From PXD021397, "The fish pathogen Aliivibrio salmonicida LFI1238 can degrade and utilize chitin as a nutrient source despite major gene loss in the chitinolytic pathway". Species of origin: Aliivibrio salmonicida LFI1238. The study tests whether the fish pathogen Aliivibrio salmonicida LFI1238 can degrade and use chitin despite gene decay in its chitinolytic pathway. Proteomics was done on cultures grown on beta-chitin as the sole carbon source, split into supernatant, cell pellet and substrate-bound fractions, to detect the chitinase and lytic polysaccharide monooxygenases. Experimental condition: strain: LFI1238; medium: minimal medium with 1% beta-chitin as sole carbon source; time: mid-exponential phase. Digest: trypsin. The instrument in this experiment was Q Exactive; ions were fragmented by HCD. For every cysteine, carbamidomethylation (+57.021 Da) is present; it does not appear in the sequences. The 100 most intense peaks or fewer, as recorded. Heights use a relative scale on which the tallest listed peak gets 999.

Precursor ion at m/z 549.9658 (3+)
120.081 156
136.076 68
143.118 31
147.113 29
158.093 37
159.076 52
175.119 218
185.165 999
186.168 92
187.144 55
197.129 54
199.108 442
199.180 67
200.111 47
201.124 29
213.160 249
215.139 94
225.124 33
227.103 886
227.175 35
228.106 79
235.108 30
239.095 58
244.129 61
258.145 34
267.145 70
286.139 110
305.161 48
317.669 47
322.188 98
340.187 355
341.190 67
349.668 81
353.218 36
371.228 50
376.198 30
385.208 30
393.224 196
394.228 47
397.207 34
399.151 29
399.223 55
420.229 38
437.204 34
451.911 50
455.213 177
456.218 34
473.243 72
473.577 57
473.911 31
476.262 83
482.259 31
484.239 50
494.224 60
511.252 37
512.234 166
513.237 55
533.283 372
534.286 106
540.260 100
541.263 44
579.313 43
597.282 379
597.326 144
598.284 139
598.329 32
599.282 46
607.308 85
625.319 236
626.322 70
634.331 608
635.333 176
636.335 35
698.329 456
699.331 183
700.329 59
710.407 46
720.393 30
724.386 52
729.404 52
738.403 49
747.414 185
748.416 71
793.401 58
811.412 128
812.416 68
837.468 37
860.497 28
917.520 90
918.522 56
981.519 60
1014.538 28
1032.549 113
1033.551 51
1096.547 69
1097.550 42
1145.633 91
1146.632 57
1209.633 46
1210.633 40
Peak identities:
| m/z | ion |
|---|---|
| 120.081 | imm(F) |
| 158.093 | y_1-NH3 |
| 175.119 | y_1 |
| 185.165 | a_2 |
| 186.168 | a_2 13C |
| 213.160 | b_2 |
| 286.139 | LN[Deamidated]G internal |
| 305.161 | y_2-NH3 |
| 317.669 | y_6-CH4SO++ |
| 322.188 | y_2 |
| 340.187 | IPE internal |
| 341.190 | IPE internal 13C |
| 349.668 | y_6++ |
| 376.198 | y_3-NH3 |
| 393.224 | y_3 |
| 394.228 | y_3 13C |
| 397.207 | y_7-H2O++ |
| 399.223 | LN[Deamidated]GL internal |
| 455.213 | PELN[Deamidated] internal |
| 456.218 | PELN[Deamidated] internal 13C |
| 476.262 | y_4-CH4SO |
| 482.259 | y_9-H2O++ |
| 512.234 | PELN[Deamidated]G internal |
| 513.237 | PELN[Deamidated]G internal 13C |
| 533.283 | y_5-CH4SO |
| 534.286 | y_5-CH4SO 13C |
| 540.260 | y_4 |
| 541.263 | y_4 13C |
| 597.282 | y_5 |
| 598.284 | y_5 13C |
| 625.319 | PELN[Deamidated]GL internal |
| 626.322 | PELN[Deamidated]GL internal 13C |
| 634.331 | y_6-CH4SO |
| 635.333 | y_6-CH4SO 13C |
| 636.335 | y_6-CH4SO 13C2 |
| 698.329 | y_6 |
| 699.331 | y_6 13C |
| 700.329 | y_6 13C2 |
| 724.386 | b_7 |
| 747.414 | y_7-CH4SO |
| 748.416 | y_7-CH4SO 13C |
| 793.401 | y_7-H2O |
| 811.412 | y_7 |
| 812.416 | y_7 13C |
| 837.468 | b_8 |
| 860.497 | y_8-CH4SO |
| 917.520 | y_9-CH4SO |
| 918.522 | y_9-CH4SO 13C |
| 981.519 | y_9 |
| 1032.549 | y_10-CH4SO |
| 1033.551 | y_10-CH4SO 13C |
| 1096.547 | y_10 |
| 1097.550 | y_10 13C |
| 1145.633 | y_11-CH4SO |
| 1146.632 | y_11-CH4SO 13C |
| 1209.633 | y_11 |
| 1210.633 | y_11 13C |
Shortlist:
- VIPELN[Deamidated]GLLTGM[Oxidation]AFR	confident
PTMs: deamidation on N6 and oxidation on M12 | Formula: C74H122N18O22S | Monoisotopic mass: 1646.8702 Da | Error: +3.3 ppm | Share of listed intensity explained: 70% | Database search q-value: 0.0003 | Protein's organism: Aliivibrio salmonicida | Neutral mass: 1646.876 Da